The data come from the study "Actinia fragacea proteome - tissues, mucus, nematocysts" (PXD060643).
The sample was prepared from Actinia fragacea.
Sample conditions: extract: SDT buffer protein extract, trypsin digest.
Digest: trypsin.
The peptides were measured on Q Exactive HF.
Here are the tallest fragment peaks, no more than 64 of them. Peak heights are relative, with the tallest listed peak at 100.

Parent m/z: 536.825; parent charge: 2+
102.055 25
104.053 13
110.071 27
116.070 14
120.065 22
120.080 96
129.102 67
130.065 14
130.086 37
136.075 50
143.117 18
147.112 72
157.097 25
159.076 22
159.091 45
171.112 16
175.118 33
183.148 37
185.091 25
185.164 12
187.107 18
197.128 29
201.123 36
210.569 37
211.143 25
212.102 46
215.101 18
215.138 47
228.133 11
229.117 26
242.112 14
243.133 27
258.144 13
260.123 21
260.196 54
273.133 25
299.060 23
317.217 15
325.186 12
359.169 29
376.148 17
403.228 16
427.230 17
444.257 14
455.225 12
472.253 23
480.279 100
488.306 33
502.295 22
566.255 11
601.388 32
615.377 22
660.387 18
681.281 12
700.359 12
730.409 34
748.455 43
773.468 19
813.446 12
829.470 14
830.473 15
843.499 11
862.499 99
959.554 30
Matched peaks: 102.055 (E immonium), 120.080 (F immonium), 129.102 (y1-H2O), 130.086 (y1-NH3), 147.112 (y1), 183.148 (a2), 211.143 (b2), 260.196 (y2), 325.186 (b3), 359.169 (internal PNF), 444.257 (a4), 455.225 (b4-NH3), 472.253 (b4), 480.279 (y8++), 488.306 (y4), 601.388 (y5), 700.359 (internal PNFIVE), 748.455 (y6), 813.446 (b7), 862.499 (y7), 959.554 (y8)
Interpretation: LPNFIVEIK
Conf.: secure, 99%
Next best: none
Modifications: none
Elemental formula: C52H85N11O13
Explained intensity: 47%
Bonds covered: 7 of 8
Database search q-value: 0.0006
Protein: Splicing factor 3B subunit 3 (LOC116300585, A0A6P8I9Q4)
Protein positions: 986-994
Residues whose order the peaks leave open: V6-E7